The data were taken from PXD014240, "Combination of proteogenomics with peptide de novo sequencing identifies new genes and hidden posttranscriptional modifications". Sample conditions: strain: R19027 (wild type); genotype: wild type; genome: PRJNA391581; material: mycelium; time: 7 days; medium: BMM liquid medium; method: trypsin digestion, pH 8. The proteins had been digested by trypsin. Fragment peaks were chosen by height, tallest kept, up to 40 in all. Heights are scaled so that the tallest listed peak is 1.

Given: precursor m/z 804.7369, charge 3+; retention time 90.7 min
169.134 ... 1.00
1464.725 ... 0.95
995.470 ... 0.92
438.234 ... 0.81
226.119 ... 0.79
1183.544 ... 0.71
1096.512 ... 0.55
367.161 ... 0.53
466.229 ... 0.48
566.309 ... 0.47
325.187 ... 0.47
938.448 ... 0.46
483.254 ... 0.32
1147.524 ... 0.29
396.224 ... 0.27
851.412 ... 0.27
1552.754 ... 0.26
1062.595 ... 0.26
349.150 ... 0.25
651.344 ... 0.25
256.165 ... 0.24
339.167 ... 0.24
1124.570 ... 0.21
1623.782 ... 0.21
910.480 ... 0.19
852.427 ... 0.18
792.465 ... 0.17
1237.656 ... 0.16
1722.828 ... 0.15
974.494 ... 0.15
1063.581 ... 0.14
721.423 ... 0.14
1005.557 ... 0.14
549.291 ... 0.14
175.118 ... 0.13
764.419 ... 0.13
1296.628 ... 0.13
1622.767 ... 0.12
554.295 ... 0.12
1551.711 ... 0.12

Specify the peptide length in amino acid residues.
It contains 24 residues.

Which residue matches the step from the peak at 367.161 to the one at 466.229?
Observed 99.068, residue mass 99.068, matched to valine (V).

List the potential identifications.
{"[Gln->pyro-Glu]-QASPVPQVASPALSTGSGNNPFFR": 0.99}

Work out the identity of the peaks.
* 175.118 = y1
* 226.119 = internal-PQ
* 325.187 = internal-VPQ
* 339.167 = a4
* 349.150 = b4-H2O
* 367.161 = b4
* 396.224 = internal-PQVA
* 438.234 = a5
* 466.229 = b5
* 483.254 = internal-PQVAS
* 566.309 = y4
* 851.412 = y7
* 852.427 = y17-H2O++
* 938.448 = y8
* 995.470 = y9
* 1096.512 = y10
* 1183.544 = y11
* 1296.628 = y12
* 1464.725 = y14
* 1622.767 = y16
* 1623.782 = y16 isotope

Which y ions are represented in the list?
y1, y4, y7, y8, y9, y10, y11, y12, y14 and y16.

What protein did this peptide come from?
EDE1 protein (SMACR_08160, A0A8S8ZCT8), residues 720 to 743.